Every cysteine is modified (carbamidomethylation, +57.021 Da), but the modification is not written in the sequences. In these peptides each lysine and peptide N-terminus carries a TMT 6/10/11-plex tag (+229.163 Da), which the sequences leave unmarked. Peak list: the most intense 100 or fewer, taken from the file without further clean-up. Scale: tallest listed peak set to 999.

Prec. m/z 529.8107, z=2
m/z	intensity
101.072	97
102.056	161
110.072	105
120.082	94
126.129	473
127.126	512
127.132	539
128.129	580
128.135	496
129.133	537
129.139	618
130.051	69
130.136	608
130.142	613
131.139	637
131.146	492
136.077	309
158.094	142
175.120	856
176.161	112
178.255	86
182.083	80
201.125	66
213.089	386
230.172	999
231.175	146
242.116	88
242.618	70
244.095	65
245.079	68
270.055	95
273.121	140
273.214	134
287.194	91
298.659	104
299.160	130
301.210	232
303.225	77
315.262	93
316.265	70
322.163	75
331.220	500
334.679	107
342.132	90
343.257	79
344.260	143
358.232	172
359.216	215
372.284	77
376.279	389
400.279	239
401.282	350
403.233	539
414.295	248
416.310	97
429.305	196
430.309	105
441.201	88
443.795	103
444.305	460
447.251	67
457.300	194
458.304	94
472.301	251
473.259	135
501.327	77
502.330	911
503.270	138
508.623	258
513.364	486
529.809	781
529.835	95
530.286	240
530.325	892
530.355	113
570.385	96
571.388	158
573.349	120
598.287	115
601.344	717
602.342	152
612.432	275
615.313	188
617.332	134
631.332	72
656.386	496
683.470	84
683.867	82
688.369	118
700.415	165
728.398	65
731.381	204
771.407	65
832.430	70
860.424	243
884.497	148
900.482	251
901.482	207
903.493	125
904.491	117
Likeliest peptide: TIPDLDR [good]
Mods: only the fixed ones; Molecular formula: C43[13C]4H80N11[15N]O15; Monoisotopic mass: 1057.5971 Da; Precursor error: +9.2 ppm; Explained intensity: 50%; Bonds covered: 4 of 6; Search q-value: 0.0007; Protein match: Transcriptional regulator, Crp/Fnr family (Dhaf_0880, B8FX57); Position in protein: 6-12; Taxon: Desulfitobacterium hafniense
Labelled peaks:
175.120,y1
403.233,y3
615.313,y5
728.398,y6
331.220,b1
444.305,b2
656.386,b4
884.497,b6
158.094,y1-NH3
273.121,y2-NH3
598.287,y5-NH3
303.225,a1
416.310,a2
513.364,a3
529.809,p^2
441.201,int PDLD
230.172,cleaved tag
126.129,reporter ion
127.126,reporter ion
127.132,reporter ion
128.129,reporter ion
128.135,reporter ion
129.133,reporter ion
129.139,reporter ion
130.136,reporter ion
130.142,reporter ion
131.139,reporter ion
131.146,reporter ion
231.175,cleaved tag M+1

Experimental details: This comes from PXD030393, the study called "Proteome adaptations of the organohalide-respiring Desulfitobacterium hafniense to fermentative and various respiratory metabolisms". Organism(s): Desulfitobacterium hafniense DCB-2. Experimental condition: strain: DCB-2; material: cells; extract: OFF-Gel peptide fraction; fraction: 01. Proteolytic enzyme: trypsin. Which instrument and fragmentation? Orbitrap Fusion Lumos and HCD.